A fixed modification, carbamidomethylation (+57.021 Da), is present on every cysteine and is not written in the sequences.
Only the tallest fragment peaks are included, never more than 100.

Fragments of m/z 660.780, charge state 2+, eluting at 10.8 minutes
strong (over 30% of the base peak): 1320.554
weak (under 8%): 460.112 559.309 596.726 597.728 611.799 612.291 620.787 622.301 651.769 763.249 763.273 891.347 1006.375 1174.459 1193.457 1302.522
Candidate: KWDKDEY(+79.97)EK (strong)
Modified residues: phosphorylation on Y7; Elemental formula: C56H82N13O22P; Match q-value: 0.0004; Protein: Zinc finger matrin-type protein 2 (ZMAT2, Q96NC0); Observed mass: 1319.545 Da; Order not shown by the fragments: D5-E8
Labelled peaks: 596.726 (y8++); 611.799 (p-H3PO4++); 651.769 (p-H2O++); 763.249 (y5); 891.347 (y6); 1006.375 (y7); 1174.459 (b8); 1320.554 (p)

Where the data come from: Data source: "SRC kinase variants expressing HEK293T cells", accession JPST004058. The biological source of the sample is Homo sapiens. Proteolytic enzyme: trypsin.